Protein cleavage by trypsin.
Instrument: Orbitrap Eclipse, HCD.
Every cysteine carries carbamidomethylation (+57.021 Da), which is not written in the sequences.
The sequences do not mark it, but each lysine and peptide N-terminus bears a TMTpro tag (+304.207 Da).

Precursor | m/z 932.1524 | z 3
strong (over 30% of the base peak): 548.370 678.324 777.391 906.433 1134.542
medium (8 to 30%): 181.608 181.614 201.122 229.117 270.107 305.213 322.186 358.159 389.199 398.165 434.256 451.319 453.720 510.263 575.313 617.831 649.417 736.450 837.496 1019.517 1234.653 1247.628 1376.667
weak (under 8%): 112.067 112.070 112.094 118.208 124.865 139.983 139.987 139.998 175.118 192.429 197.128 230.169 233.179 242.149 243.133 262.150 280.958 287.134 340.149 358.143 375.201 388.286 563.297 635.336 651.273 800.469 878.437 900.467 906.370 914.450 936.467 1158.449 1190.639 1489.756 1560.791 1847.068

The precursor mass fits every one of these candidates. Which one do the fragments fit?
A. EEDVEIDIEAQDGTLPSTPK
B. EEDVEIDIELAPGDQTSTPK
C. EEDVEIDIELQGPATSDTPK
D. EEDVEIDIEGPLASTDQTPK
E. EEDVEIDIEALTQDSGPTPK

B, that is, EEDVEIDIELAPGDQTSTPK.

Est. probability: 0.99
Fragment matches:
int VE-CO	201.12
int VE	229.12
int EI	243.13
int PGD	270.11
tag ion	305.21
int EID-H2O	340.15
int EID	358.16
int PGDQ	398.17
b1	434.26
y1	451.32
y2	548.37
b2	563.30
y9 2+	617.83
y3	649.42
b3	678.32
y4	736.45
b4	777.39
y5	837.50
a5	878.44
b5	906.43
b6	1019.52
b7	1134.54
y9	1234.65
b8	1247.63
b9	1376.67
b10	1489.76
b11	1560.79